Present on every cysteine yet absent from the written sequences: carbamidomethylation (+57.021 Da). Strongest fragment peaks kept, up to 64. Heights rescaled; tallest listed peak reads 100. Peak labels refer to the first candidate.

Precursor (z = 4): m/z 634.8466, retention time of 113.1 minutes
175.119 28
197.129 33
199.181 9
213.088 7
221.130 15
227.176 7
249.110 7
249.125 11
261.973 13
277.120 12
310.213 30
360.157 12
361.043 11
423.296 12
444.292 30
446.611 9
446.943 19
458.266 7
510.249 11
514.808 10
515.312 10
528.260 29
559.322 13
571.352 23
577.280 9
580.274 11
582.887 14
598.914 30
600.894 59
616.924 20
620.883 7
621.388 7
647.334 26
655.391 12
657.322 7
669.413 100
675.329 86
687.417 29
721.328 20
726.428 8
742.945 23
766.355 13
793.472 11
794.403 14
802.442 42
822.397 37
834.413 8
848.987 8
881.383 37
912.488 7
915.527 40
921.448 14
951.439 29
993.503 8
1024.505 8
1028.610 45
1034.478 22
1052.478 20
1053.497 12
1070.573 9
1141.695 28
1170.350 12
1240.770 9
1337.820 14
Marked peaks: y1 = 175.119; int(PV) = 197.129; int(LL-CO) = 199.181; int(TF-CO) = 221.130; int(LL) = 227.176; int(TF) = 249.125; int(FE) = 277.120; int(PVL) = 310.213; int(PVLL) = 423.296; y4 = 444.292; y12+++ = 446.611; y8++ = 458.266; b4-H2O = 510.249; y9++ = 514.808; y9++ M+1 = 515.312; b4 = 528.260; y5 = 559.322; y10++ = 571.352; y11++ = 620.883; y11++ M+1 = 621.388; a5 = 647.334; b5-H2O = 657.322; y12++ = 669.413; b5 = 675.329; y6 = 687.417; y13++ = 742.945; y14++ = 793.472; a6 = 794.403; y7 = 802.442; b6 = 822.397; y15-H2O++ = 848.987; y8 = 915.527; b7 = 951.439; y9 = 1028.610; b8-H2O = 1034.478; b8 = 1052.478; y10 = 1141.695; y11 = 1240.770; y12 = 1337.820
Likeliest peptide: (ac)-RMPTFFETFPVLLLDKDGIVR
P(correct): 70%

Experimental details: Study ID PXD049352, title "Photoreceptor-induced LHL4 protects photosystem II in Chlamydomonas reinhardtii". The sample was obtained from Chlamydomonas reinhardtii. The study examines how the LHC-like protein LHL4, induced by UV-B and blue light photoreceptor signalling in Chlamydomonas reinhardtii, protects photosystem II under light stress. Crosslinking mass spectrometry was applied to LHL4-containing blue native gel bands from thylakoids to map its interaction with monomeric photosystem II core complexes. The peptides come from proteins digested with trypsin. The instrument used was Orbitrap Exploris 480.